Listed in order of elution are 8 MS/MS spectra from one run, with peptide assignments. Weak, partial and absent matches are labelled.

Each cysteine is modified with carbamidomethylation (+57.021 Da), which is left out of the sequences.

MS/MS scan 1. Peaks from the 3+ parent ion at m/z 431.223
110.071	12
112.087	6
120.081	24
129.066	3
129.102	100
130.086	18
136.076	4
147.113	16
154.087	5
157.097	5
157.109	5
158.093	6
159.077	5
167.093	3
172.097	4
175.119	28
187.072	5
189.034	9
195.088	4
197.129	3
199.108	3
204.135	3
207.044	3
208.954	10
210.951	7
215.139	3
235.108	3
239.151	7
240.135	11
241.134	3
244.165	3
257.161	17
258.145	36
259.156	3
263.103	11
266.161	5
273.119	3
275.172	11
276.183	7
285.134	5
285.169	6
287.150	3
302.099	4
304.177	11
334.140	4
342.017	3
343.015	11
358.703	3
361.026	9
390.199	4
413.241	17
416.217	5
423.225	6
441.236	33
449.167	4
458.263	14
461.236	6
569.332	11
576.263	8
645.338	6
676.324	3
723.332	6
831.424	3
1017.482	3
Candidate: RFHKFDADQK [very high, 99%]
Monoisotopic mass: 1290.6469 Da
Explained intensity: 69%
Organism: Homo sapiens
Fragment matches:
110.071 Imm-H
112.087 Imm-R-NH3
120.081 Imm-F
129.102 y1-H2O
130.086 y1-NH3
147.113 y1
159.077 internal-DA-CO
187.072 internal-DA
235.108 internal-FD-CO
257.161 y2-H2O
258.145 y2-NH3
263.103 internal-FD
266.161 internal-HK
275.172 y2
276.183 a2
285.134 internal-FH
285.169 b4++
287.150 b2-NH3
302.099 internal-DAD
304.177 b2
334.140 internal-FDA
358.703 b5++
390.199 y3
413.241 a3
416.217 b6++
423.225 b3-H2O
441.236 b3
449.167 internal-FDAD
461.236 y4
569.332 b4
576.263 y5
723.332 y6
831.424 b6

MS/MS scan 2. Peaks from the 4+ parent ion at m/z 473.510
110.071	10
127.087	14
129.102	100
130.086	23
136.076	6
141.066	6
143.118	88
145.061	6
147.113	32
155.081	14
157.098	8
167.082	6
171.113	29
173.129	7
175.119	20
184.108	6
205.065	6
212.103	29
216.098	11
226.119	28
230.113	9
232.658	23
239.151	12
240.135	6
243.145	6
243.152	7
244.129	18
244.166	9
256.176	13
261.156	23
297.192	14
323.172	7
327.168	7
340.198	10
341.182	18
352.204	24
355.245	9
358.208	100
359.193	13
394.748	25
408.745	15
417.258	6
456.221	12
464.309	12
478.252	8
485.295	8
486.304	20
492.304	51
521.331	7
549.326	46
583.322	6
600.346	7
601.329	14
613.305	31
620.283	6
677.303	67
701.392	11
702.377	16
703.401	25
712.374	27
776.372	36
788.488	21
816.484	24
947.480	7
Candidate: VRVHGPGIQSGTTN[Deamidated]KPNK [high, 95%]
Monoisotopic mass: 1890.0072 Da
Explained intensity: 53%
Organism: Homo sapiens
Fragment matches:
110.071 Imm-H
129.102 y1-H2O
130.086 y1-NH3
147.113 y1
212.103 internal-GPG
239.151 b2-NH3
243.145 y2-H2O
244.129 y2-NH3
256.176 b2
261.156 y2
340.198 y3-H2O
341.182 y3-NH3
352.204 b7++
355.245 b3
358.208 y3
408.745 b8++
464.309 a4
486.304 y4
492.304 b4
521.331 a5
549.326 b5
601.329 y5
702.377 y6
703.401 b7
788.488 a8
816.484 b8
947.480 y9

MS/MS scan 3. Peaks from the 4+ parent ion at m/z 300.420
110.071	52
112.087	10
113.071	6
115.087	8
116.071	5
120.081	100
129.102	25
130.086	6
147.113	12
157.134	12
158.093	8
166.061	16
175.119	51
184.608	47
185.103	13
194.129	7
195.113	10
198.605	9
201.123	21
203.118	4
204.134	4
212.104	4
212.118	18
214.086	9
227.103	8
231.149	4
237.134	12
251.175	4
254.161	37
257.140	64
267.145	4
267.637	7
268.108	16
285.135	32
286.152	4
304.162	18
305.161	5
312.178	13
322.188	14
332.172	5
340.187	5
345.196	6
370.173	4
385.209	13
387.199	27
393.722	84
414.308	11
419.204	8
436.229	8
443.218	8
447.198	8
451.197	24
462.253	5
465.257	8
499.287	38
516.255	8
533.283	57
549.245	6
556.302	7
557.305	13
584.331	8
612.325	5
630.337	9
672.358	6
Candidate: KFHPRPNFR [very high, 99%]
Monoisotopic mass: 1197.6519 Da
Explained intensity: 55%
Organism: Homo sapiens
Fragment matches:
110.071 Imm-H
112.087 Imm-R-NH3
120.081 Imm-F
158.093 y1-NH3
175.119 y1
198.605 b3-NH3++
212.104 internal-PN
254.161 internal-PR
257.140 internal-FH-CO
267.145 y4++
285.135 internal-FH
305.161 y2-NH3
322.188 y2
345.196 y5++
385.209 y6-NH3++
393.722 y6++
419.204 y3-NH3
436.229 y3
462.253 y7++
465.257 internal-PRPN
516.255 y4-NH3
533.283 y4
612.325 internal-PRPNF
672.358 y5-NH3

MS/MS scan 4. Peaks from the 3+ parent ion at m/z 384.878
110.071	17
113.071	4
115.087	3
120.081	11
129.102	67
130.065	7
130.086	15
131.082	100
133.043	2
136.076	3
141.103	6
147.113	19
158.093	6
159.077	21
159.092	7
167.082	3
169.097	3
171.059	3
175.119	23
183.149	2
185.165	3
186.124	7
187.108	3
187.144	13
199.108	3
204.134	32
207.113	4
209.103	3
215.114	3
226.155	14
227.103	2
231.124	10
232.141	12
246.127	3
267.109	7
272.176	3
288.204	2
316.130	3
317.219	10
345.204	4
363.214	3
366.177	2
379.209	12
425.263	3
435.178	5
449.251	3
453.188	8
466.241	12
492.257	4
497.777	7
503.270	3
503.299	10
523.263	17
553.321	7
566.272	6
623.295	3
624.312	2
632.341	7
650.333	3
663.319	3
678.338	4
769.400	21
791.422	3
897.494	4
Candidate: SAPKHEWIGK [very high, 99%]
Monoisotopic mass: 1151.6087 Da
Explained intensity: 70%
Organism: Homo sapiens
Fragment matches:
110.071 Imm-H
129.102 y1-H2O
130.086 y1-NH3
131.082 a2
141.103 internal-AP-CO
147.113 y1
159.077 b2
159.092 Imm-W
169.097 internal-AP
186.124 y2-H2O
187.108 y2-NH3
204.134 y2
226.155 internal-PK
267.109 internal-HE
316.130 internal-EW
317.219 y3
363.214 internal-PKH
435.178 internal-HEW-H2O
449.251 y7++
453.188 internal-HEW
466.241 b8-H2O++
492.257 internal-PKHE
497.777 y8++
503.270 b5-H2O
503.299 y4
566.272 internal-HEWI
632.341 y5
678.338 internal-PKHEW
769.400 y6
791.422 internal-PKHEWI
897.494 y7

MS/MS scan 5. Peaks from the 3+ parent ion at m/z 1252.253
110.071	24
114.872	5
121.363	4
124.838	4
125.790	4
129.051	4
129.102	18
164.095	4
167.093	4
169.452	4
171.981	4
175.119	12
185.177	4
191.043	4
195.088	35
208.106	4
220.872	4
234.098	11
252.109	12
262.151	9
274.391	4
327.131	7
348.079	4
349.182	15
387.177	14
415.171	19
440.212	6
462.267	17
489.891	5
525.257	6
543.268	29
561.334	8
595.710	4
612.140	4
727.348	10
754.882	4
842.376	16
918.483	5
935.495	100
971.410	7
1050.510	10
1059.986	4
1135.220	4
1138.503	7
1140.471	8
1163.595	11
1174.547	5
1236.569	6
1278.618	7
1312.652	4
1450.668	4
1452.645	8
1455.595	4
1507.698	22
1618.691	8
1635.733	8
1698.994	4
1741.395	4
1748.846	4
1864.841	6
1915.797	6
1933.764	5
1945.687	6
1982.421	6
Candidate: HGGYKPSDEHKTDLNPDNLQGGDDLDPNYVLSSR at M+1 [high, 85%]; something unlisted [very low, 15%]
Monoisotopic mass: 3752.7303 Da
Explained intensity: 73%
Organism: Homo sapiens
Fragment matches:
110.071 Imm-H
167.093 a2
175.119 y1
195.088 b2
234.098 b3-H2O
252.109 b3
262.151 y2
327.131 internal-NPD
349.182 y3
387.177 a4
415.171 b4
440.212 internal-DLNP
462.267 y4
525.257 b5-H2O
543.268 b5
561.334 y5
727.348 b7
842.376 b8
918.483 y8-NH3
935.495 y8
971.410 b9
1050.510 y9
1059.986 b19++
1163.595 y10
1236.569 b11
1278.618 y11
1450.668 y13
1452.645 b13
1507.698 y14
1635.733 y15
1748.846 y16

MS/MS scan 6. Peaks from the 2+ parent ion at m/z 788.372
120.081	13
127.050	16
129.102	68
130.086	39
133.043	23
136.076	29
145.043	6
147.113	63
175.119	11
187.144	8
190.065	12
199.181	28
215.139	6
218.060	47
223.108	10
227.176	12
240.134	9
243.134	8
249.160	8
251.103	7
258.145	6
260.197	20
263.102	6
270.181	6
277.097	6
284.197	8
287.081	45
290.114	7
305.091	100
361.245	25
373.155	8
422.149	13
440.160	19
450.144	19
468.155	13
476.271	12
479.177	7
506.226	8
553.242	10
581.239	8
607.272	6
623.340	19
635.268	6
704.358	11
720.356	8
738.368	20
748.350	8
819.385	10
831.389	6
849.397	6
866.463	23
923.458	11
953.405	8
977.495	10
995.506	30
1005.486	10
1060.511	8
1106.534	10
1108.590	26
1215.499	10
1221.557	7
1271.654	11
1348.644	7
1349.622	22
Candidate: CGSYLEKDFDTLK [very high, 99%]
Monoisotopic mass: 1574.7287 Da
Explained intensity: 77%
Organism: Homo sapiens
Fragment matches:
120.081 Imm-F
129.102 y1-H2O
130.086 y1-NH3
133.043 a1
136.076 Imm-Y
147.113 y1
187.144 internal-TL-CO
190.065 a2
215.139 internal-TL
218.060 b2
223.108 internal-SY-CO
240.134 internal-EK-H2O
243.134 internal-LE
251.103 internal-SY
258.145 internal-EK
260.197 y2
263.102 internal-DF
277.097 a3
287.081 b3-H2O
305.091 b3
361.245 y3
440.160 a4
450.144 b4-H2O
468.155 b4
476.271 y4
479.177 internal-DFDT
506.226 internal-KDFD
553.242 a5
581.239 b5
623.340 y5
720.356 y6-H2O
738.368 y6
866.463 y7
953.405 b8
977.495 y8-H2O
995.506 y8
1108.590 y9
1215.499 b10
1271.654 y10

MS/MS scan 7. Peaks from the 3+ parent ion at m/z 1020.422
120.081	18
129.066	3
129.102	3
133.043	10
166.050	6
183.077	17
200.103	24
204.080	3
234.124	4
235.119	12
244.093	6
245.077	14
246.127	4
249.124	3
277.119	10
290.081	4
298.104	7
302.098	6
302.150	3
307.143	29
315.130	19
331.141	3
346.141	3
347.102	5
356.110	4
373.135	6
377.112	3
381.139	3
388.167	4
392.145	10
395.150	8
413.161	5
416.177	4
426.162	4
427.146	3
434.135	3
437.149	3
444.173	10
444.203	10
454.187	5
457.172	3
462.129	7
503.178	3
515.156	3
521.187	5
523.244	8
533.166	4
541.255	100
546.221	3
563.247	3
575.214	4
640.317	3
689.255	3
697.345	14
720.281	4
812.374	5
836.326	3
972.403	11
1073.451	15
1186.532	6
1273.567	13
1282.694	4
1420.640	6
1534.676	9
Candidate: AQDEFECANGECINFSLTCDGVPHCK at M+1 [moderate, 75%]; AQDEFECAN[Deamidated]GECINFSLTCDGVPHCK [very low, 15%]
Deamidation and a 13C precursor both add about 1 Da.
Organism: Homo sapiens
Fragment matches for the first candidate:
120.081 Imm-F
129.102 y1-H2O
133.043 Imm-C(cam)
183.077 b2-NH3
200.103 b2
235.119 internal-PH
244.093 internal-QD
245.077 internal-DE
249.124 internal-EF-CO
277.119 internal-EF
290.081 internal-EC
298.104 b3-NH3
307.143 y2
315.130 b3
347.102 internal-GEC
373.135 internal-QDE
377.112 internal-TCD
388.167 internal-CIN
392.145 internal-DEF
395.150 internal-PHC
416.177 a4
426.162 b4-H2O
427.146 b4-NH3
434.135 internal-TCDG
437.149 internal-FEC
444.173 b4
444.203 y3
521.187 internal-DEFE
523.244 y4-H2O
541.255 y4
697.345 y6
720.281 b6
812.374 y7
972.403 y8
1073.451 y9
1186.532 y10
1273.567 y11
1420.640 y12
1534.676 y13

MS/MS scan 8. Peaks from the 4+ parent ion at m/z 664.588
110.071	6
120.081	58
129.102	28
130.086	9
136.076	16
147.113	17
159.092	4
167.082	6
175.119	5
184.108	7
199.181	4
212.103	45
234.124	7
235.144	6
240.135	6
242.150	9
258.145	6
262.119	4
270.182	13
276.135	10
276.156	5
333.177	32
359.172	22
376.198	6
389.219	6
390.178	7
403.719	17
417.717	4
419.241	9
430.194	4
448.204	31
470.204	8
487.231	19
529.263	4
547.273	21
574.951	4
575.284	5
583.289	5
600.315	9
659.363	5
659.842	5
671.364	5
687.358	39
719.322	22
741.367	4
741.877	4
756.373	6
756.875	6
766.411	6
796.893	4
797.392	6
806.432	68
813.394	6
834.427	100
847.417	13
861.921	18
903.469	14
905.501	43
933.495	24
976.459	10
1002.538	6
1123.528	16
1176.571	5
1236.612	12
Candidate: YVRPGGGFVPNFQLFEKGDVN[Deamidated]GEK [very high, 99%]
Monoisotopic mass: 2654.3129 Da
Explained intensity: 85%
Organism: Homo sapiens
Fragment matches:
120.081 Imm-F
129.102 y1-H2O
130.086 y1-NH3
136.076 Imm-Y
147.113 y1
184.108 internal-PN-CO
212.103 internal-PN
234.124 internal-NF-CO
235.144 a2
242.150 internal-QL
258.145 y2-H2O
262.119 internal-NF
276.135 internal-FQ
276.156 y2
333.177 y3
359.172 internal-PNF
389.219 internal-FQL
390.178 internal-NFQ
417.717 b8++
419.241 b3
430.194 y4-H2O
448.204 y4
487.231 internal-PNFQ
529.263 y5-H2O
547.273 y5
574.951 y15+++
575.284 y15+++ iso1
600.315 internal-PNFQL
659.363 a7
687.358 b7
719.322 y7
756.373 y13++
756.875 y13++ iso1
806.432 a8
813.394 y14++
834.427 b8
847.417 y8
861.921 y15++
905.501 a9
933.495 b9
976.459 y9
1123.528 y10
1236.612 y11

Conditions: The sample was obtained from Homo sapiens. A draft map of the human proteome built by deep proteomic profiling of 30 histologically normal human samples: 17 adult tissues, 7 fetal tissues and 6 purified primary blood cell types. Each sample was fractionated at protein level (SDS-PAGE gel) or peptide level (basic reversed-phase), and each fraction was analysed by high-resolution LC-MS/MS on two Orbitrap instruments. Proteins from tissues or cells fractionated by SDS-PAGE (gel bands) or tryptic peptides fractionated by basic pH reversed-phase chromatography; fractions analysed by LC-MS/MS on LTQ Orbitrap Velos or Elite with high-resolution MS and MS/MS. Recorded for this sample: clinical group: histologically normal; time: adult; material: rectum; extract: basic reversed-phase peptide fractionation; method: basic reversed-phase fractionation, LTQ Orbitrap Elite; fraction: 02. The digesting enzyme was trypsin. Fragmented by HCD.